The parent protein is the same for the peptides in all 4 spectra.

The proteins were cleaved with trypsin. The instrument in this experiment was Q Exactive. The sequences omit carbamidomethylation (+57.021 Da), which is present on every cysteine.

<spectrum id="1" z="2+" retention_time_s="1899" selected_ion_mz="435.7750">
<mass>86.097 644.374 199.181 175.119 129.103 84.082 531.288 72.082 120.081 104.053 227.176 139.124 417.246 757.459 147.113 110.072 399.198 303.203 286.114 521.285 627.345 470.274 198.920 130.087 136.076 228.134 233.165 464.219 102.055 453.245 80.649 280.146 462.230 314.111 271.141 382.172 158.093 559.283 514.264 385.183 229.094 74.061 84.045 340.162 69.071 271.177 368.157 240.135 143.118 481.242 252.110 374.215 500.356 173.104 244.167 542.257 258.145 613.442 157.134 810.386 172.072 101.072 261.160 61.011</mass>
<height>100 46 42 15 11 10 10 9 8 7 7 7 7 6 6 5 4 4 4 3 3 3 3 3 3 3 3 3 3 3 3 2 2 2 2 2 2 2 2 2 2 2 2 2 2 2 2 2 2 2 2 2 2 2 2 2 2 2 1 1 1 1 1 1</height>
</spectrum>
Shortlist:
1. LILNNGVK 0.99
Explained peaks:
y1+ +K: 147.113
y3+ +GV: 303.203
y4+ +N: 417.246
y5+ +N: 531.288
y6+ +L: 644.374
y7+ +I: 757.459
b2+ +LI: 227.176
y1-H2O+: 129.103
y1-NH3+: 130.087
y5-NH3+: 514.264
y6-NH3+: 627.345
a2+: 199.181
int NG: 172.072
int LN: 228.134
int NN: 229.094
int NGV: 271.141
int NNG: 286.114
int NNGV: 385.183
int LNNG: 399.198
immonium V: 72.082
immonium K-NH3: 84.082
immonium L/I: 86.097

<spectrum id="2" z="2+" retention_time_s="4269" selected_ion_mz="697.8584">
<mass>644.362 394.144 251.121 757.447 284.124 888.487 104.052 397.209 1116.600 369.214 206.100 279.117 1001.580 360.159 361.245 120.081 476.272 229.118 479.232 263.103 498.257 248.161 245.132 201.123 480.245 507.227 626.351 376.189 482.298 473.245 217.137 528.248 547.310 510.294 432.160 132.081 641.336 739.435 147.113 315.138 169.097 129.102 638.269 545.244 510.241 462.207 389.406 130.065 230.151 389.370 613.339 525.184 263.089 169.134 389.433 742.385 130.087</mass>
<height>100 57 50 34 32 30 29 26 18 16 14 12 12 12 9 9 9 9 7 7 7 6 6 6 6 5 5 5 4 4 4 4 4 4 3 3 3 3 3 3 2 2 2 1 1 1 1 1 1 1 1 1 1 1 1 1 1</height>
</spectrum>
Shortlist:
1. MFDIMLPADITK 0.99
Explained peaks:
y1+ +K: 147.113
y2+ +T: 248.161
y3+ +I: 361.245
y4+ +D: 476.272
y5+ +A: 547.310
y6+ +P: 644.362
y7+ +L: 757.447
y8+ +M: 888.487
y9+ +I: 1001.580
y10+ +D: 1116.600
b2+ +MF: 279.117
b3+ +D: 394.144
b4+ +I: 507.227
b5+ +M: 638.269
y1-H2O+: 129.102
y1-NH3+: 130.087
y2-H2O+: 230.151
y6-H2O+: 626.351
y7-H2O+: 739.435
a2+: 251.121
a4+: 479.232
int PA: 169.097
int DI-CO: 201.123
int IM-CO: 217.137
int DI: 229.118
int IM: 245.132
int FD: 263.103
int PAD: 284.124
int DIM: 360.159
int FDI: 376.189
int LPAD: 397.209
int DIML: 473.245
int PADIT: 498.257
immonium M: 104.052
immonium F: 120.081

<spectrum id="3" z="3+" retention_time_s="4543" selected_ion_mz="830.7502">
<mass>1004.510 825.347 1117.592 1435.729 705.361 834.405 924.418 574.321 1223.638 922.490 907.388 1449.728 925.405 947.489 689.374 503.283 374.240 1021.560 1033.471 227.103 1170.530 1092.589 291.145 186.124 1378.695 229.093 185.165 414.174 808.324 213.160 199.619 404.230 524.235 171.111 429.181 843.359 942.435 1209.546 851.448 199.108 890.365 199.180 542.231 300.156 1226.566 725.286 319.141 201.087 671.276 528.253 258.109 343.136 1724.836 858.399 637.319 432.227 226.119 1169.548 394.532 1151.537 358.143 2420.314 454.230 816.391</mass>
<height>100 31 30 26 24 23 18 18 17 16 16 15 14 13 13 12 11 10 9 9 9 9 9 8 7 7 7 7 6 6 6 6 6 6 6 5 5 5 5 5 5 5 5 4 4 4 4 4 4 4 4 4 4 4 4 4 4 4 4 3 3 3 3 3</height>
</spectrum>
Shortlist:
1. NNNAQEATVIGGGFIGLEMAENLK 0.99
Explained peaks:
y3+ +NLK: 374.240
y4+ +E: 503.283
y5+ +A: 574.321
y6+ +M: 705.361
y7+ +E: 834.405
y8+ +L: 947.489
y9+ +G: 1004.510
y10+ +I: 1117.592
y13+ +GGF: 1378.695
y14+ +G: 1435.729
b2+ +NN: 229.093
b3+ +N: 343.136
b4+ +A: 414.174
b5+ +Q: 542.231
b6+ +E: 671.276
b8+ +AT: 843.359
b9+ +V: 942.435
b12+ +IGG: 1169.548
b13+ +G: 1226.566
y7-H2O+: 816.391
b7-NH3+: 725.286
b8-H2O+: 825.347
b9-H2O+: 924.418
b9-NH3+: 925.405
b12-H2O+: 1151.537
b13-NH3+: 1209.546
int VI-CO: 185.165
int EA: 201.087
int VI: 213.160
int QE: 258.109
int GLE: 300.156
int GGGF: 319.141

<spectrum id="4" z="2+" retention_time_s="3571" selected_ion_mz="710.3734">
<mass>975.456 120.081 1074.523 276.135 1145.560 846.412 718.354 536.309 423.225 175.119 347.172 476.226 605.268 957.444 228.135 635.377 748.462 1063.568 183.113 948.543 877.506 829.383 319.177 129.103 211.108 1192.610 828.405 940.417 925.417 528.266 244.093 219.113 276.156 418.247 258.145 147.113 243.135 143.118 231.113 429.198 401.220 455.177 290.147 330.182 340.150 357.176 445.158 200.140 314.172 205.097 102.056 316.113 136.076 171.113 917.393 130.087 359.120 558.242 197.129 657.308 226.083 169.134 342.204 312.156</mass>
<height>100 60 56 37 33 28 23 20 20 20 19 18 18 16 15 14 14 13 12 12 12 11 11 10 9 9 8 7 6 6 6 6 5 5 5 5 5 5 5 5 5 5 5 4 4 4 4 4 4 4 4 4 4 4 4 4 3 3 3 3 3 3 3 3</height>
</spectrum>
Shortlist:
1. LNEDAEIVLFEK 0.99
Explained peaks:
y1+ +K: 147.113
y2+ +E: 276.156
y3+ +F: 423.225
y4+ +L: 536.309
y5+ +V: 635.377
y6+ +I: 748.462
y7+ +E: 877.506
y8+ +A: 948.543
y9+ +D: 1063.568
y10+ +E: 1192.610
b2+ +LN: 228.135
b3+ +E: 357.176
y1-H2O+: 129.103
y1-NH3+: 130.087
y2-H2O+: 258.145
b2-NH3+: 211.108
b3-NH3+: 340.150
b4-NH3+: 455.177
a2+: 200.140
int AEI: 314.172
int EDA: 316.113
int EIV: 342.204
int NED: 359.120
int DAEI: 429.198
int EDAE: 445.158
immonium E: 102.056
immonium F: 120.081
Looks chimeric with: AGFAVEQLEWDR (2+, m/z 710.85): y1+ 175.119, b3+ 276.135, y2+ 290.147, b4+ 347.172, y3+ 476.226, y4+ 605.268, y5+ 718.354, y6+ 846.412, y7+ 975.456, y8+ 1074.523, y9+ 1145.560

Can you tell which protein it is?
Pyridine nucleotide-disulfide oxidoreductase (FUT82_17000, A0A0B7GSM5, Treponema phagedenis).

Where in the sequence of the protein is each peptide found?
LNEDAEIVLFEK (22-33), NNNAQEATVIGGGFIGLEMAENLK (147-170), LILNNGVK (208-215), MFDIMLPADITK (713-724).

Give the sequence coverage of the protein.
The peptides include 56 of the 808 residues of the protein (7%).